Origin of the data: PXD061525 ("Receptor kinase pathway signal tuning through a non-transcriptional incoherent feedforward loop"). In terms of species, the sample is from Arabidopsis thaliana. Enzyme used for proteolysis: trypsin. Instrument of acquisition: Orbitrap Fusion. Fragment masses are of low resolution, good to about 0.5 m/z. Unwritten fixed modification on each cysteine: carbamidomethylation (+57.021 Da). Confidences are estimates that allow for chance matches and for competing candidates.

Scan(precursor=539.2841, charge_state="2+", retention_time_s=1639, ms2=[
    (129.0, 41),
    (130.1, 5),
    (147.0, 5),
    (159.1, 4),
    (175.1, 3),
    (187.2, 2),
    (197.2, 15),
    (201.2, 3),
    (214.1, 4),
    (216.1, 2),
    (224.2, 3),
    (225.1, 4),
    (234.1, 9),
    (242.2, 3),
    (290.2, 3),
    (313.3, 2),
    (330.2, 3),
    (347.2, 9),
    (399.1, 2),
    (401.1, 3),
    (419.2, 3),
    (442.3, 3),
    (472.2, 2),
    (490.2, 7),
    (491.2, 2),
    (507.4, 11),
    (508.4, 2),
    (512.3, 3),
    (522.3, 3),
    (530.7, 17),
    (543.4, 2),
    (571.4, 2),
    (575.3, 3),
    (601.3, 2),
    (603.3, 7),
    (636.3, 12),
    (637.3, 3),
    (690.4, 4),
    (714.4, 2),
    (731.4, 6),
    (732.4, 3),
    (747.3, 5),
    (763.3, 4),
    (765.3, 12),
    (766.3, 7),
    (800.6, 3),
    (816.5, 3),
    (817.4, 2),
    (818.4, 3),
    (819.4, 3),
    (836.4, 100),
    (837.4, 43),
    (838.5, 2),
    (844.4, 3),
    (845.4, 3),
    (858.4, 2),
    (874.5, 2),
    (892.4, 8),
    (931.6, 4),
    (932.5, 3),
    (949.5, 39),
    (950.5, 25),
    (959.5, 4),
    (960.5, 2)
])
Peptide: KIAEECLSK
How sure: confident, 99%
Alternative assignments: nothing close
Cleavages seen: 8 of 8
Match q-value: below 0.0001
Measured neutral mass: 1076.554 Da
Stretches of unproven order: none
Annotation: 836.4 = y7 | 837.4 = y7 isotope | 129.0 = y1-H2O | 949.5 = y8 | 950.5 = y8 isotope | 636.3 = y5 | 765.3 = y6 | 507.4 = y4 | 234.1 = y2 | 347.2 = y3 | 766.3 = y6 isotope | 490.2 = y4-NH3 | 731.4 = b6 | 147.0 = y1 | 747.3 = y6-H2O | 214.1 = a2 | 225.1 = b2-NH3 | 224.2 = b2-H2O | 637.3 = y5 isotope | 242.2 = b2 | 819.4 = y7-NH3 | 330.2 = y3-NH3 | 732.4 = b6 isotope | 818.4 = y7-H2O | 816.5 = a7 | 844.4 = b7 | 442.3 = b4 | 491.2 = y4-NH3 isotope | 571.4 = b5 | 714.4 = b6-NH3 | 313.3 = b3 | 216.1 = y2-H2O | 508.4 = y4 isotope